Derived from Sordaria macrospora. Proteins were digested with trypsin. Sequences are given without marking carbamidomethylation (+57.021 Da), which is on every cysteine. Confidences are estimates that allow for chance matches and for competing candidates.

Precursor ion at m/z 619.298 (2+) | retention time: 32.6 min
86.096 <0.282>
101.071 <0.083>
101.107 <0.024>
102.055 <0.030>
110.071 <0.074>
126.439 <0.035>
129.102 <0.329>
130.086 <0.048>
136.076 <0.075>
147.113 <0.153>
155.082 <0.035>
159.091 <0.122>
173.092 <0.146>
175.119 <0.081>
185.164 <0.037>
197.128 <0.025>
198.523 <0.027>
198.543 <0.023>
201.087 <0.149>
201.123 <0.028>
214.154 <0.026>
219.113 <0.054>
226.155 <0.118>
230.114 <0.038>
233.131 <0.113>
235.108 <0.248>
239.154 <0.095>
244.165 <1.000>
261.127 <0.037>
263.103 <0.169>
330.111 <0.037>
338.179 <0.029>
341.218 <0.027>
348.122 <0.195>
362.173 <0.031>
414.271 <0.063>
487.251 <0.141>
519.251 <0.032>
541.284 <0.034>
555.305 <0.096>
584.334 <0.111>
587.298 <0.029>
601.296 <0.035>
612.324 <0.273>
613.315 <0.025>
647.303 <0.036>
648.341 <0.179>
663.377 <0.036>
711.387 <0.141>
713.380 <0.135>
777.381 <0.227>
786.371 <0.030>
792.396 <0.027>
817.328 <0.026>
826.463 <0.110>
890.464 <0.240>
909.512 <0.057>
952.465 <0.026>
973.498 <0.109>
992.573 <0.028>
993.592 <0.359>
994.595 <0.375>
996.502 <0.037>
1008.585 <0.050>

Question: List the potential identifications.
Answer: AEM(+15.99)LESM(+15.99)GLPK (90%)

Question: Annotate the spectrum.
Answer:
y1	147.113
y2	244.165
y4	414.271
y6	648.341
y7	777.381
y8	890.464
y9^2	519.251
b2	201.087
b3	348.122
y1-H2O	129.102
y1-NH3	130.086
y2-H2O	226.155
y7-CH4SO	713.380
y8-CH4SO	826.463
y9-CH4SO	973.498
b3-H2O	330.111
a2	173.092
precursor-CH4SO^2	587.298
immonium L/I	86.096
immonium K	101.107
immonium E	102.055